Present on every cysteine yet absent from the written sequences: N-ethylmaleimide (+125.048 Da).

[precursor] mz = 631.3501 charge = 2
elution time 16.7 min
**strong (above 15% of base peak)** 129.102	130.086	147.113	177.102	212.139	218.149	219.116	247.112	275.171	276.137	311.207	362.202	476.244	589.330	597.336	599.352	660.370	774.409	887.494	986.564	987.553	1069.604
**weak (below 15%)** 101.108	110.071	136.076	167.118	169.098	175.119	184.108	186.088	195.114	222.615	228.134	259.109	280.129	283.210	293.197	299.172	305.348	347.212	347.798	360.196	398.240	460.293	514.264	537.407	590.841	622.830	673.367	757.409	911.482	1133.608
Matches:
- KM(+15.99)VINALNSGAK - confident
Formula: C53H96N16O17S
Calculated monoisotopic mass: 1260.6860 Da
Intensity explained: 79%
Backbone bonds with an ion: 10 of 11
Observed mass: 1260.686 Da
Order not fixed by the main ion series: K1-M2
Peak labels: a(1) 101.11, y(1)-H2O 129.10, y(1)-NH3 130.09, y(1) 147.11, int. NA 186.09, b(2)-CH4SO 212.14, y(2) 218.15, int. M(+15.99)V-CO 219.12, int. IN 228.13, int. M(+15.99)V 247.11, b(2)-NH3 259.11, y(3) 275.17, b(2) 276.14, int. INA 299.17, b(3)-CH4SO 311.21, a(3) 347.21, int. M(+15.99)VI 360.20, y(4) 362.20, int. VINA 398.24, y(5) 476.24, b(10)-NH3^2 514.26, y(6) 589.33, precursor-CH4SO^2 599.35, precursor-NH3^2 622.83, y(7) 660.37, b(6) 673.37, y(8) 774.41, y(9) 887.49, y(10) 986.56, y(11)-CH4SO 1069.60

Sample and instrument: Sample details: organism: Mesotaenium endlicherianum; medium: Woods Hole medium; time: 23 days growth; setting: 22 °C, 70-80 µmol photons m-2 s-1. The protease used was trypsin. Run on Q Exactive HF, fragmented with HCD.